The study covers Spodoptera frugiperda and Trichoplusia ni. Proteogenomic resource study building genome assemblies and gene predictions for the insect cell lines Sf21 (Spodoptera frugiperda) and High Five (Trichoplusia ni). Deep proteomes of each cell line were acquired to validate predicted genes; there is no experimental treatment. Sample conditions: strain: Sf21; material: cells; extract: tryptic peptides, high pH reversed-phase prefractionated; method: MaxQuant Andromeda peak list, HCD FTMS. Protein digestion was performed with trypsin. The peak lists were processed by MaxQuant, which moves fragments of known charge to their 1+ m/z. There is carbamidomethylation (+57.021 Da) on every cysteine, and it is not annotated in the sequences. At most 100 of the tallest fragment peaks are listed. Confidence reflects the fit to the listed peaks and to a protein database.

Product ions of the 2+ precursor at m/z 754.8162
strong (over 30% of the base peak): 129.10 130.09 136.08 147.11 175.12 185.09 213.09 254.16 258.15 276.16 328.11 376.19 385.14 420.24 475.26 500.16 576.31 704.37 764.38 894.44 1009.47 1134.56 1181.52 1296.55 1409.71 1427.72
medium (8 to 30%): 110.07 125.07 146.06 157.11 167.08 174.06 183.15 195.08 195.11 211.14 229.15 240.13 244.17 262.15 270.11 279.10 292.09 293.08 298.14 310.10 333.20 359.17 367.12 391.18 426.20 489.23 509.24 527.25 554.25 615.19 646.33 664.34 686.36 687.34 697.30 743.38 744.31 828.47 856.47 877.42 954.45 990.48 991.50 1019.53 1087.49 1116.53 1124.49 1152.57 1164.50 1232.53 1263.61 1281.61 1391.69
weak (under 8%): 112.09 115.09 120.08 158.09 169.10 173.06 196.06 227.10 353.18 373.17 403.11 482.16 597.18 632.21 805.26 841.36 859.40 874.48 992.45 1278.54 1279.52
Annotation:
175.12 y1
262.15 y2
376.19 y3
475.26 y4
576.31 y5
704.37 y6
894.44 y7
1009.47 y8
1124.49 y9
1181.52 y10
1296.55 y11
697.30 y12^2
213.09 b2
328.11 b3
385.14 b4
500.16 b5
615.19 b6
805.26 b7
157.11 y1-18
158.09 y1-17
359.17 y3-17
686.36 y6-18
687.34 y6-17
877.42 y7-17
1164.50 y10-17
1278.54 y11-18
1279.52 y11-17
195.08 b2-18
310.10 b3-18
367.12 b4-18
597.18 b6-18
185.09 a2
173.06 int(DG)
270.11 int(PDG)
403.11 int(DGDD)
112.09 imm R-17
Assignment: DPDGDDW[Trp->Kynurenin]QTVNSR
How sure: 90%
Formula: C60H89N19O27
Theoretical neutral mass: 1507.6175 Da
Precursor mass error: +0.2 ppm
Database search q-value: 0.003
Precursor neutral mass: 1507.618 Da